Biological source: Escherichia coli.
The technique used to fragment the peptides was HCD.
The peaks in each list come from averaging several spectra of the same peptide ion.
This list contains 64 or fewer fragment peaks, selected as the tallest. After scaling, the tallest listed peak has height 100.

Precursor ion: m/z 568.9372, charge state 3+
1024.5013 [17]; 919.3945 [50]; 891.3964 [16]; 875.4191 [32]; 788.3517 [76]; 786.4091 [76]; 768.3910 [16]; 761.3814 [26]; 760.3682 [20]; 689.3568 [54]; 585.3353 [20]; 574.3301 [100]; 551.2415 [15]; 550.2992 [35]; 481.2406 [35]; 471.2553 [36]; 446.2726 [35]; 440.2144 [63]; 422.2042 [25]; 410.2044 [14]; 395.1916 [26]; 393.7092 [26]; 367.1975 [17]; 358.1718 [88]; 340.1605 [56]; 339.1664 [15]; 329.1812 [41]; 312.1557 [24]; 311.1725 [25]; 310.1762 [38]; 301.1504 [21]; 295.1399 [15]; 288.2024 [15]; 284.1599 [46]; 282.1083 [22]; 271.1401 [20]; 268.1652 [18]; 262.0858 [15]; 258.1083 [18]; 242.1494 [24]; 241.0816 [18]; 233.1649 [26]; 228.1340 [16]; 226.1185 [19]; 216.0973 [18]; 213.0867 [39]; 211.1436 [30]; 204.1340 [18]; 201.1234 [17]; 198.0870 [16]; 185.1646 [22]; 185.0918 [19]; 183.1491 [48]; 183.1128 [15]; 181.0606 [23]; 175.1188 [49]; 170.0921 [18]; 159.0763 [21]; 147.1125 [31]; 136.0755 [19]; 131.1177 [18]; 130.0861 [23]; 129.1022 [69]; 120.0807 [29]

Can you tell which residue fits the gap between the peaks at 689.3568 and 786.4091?
With a residue mass of 97.0528, proline (P) matches the gap of 97.0523.

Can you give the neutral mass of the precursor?
1703.790 Da; that is (m/z − 1.00728) times 3.

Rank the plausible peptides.
1. TGEQRSEMPDGAASLR 0.99

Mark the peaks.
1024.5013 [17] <?>; 919.3945 [50] <b8>; 891.3964 [16] <a8>; 875.4191 [32] <?>; 788.3517 [76] <b7>; 786.4091 [76] <y8>; 768.3910 [16] <?>; 761.3814 [26] <?>; 760.3682 [20] <a7>; 689.3568 [54] <y7>; 585.3353 [20] <?>; 574.3301 [100] <y6>; 551.2415 [15] <?>; 550.2992 [35] <?>; 481.2406 [35] <?>; 471.2553 [36] <?>; 446.2726 [35] <y4>; 440.2144 [63] <?>; 422.2042 [25] <?>; 410.2044 [14] <?>; 395.1916 [26] <?>; 393.7092 [26] <y8++>; 367.1975 [17] <?>; 358.1718 [88] <?>; 340.1605 [56] <?>; 339.1664 [15] <?>; 329.1812 [41] <?>; 312.1557 [24] <?>; 311.1725 [25] <?>; 310.1762 [38] <?>; 301.1504 [21] <?>; 295.1399 [15] <?>; 288.2024 [15] <y2>; 284.1599 [46] <?>; 282.1083 [22] <?>; 271.1401 [20] <?>; 268.1652 [18] <?>; 262.0858 [15] <?>; 258.1083 [18] <?>; 242.1494 [24] <?>; 241.0816 [18] <?>; 233.1649 [26] <?>; 228.1340 [16] <?>; 226.1185 [19] <?>; 216.0973 [18] <?>; 213.0867 [39] <?>; 211.1436 [30] <?>; 204.1340 [18] <?>; 201.1234 [17] <?>; 198.0870 [16] <?>; 185.1646 [22] <?>; 185.0918 [19] <?>; 183.1491 [48] <?>; 183.1128 [15] <?>; 181.0606 [23] <?>; 175.1188 [49] <y1>; 170.0921 [18] <?>; 159.0763 [21] <b2>; 147.1125 [31] <?>; 136.0755 [19] <?>; 131.1177 [18] <?>; 130.0861 [23] <?>; 129.1022 [69] <?>; 120.0807 [29] <?>

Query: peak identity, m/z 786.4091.
That peak, m/z 786.4091, is y8: the last 8 residues (PDGAASLR), charge 1+.

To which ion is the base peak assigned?
m/z 574.3301, ion y6, the last 6 residues (GAASLR), charge 1+.

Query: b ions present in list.
b2, b7 and b8.